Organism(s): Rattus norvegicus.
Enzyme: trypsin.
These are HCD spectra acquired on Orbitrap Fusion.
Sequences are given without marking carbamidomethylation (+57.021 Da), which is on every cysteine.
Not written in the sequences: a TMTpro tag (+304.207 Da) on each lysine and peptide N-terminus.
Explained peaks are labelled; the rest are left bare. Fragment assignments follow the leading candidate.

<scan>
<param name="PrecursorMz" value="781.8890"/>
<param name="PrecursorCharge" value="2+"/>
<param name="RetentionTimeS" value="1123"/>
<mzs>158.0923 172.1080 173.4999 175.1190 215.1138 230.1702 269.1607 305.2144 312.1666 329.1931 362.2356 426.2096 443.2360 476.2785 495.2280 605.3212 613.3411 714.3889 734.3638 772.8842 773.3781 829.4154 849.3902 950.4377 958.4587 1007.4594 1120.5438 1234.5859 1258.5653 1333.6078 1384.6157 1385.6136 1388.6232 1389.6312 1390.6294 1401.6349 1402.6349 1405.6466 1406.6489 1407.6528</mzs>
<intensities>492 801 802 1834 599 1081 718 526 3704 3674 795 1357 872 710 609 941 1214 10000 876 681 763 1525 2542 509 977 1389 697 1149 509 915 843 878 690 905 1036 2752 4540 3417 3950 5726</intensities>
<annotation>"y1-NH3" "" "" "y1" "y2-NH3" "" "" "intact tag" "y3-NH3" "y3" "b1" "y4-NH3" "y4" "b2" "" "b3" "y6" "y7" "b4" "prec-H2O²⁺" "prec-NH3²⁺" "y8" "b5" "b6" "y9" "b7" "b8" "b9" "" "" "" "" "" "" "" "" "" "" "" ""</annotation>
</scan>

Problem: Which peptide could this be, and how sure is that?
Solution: GNEEDTGLNPGR
Estimated confidence: 0.99
Runners-up: none

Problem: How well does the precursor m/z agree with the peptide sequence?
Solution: The calculated m/z comes out at 781.8901, for an error of -1.4 ppm.

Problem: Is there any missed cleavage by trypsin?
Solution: Zero.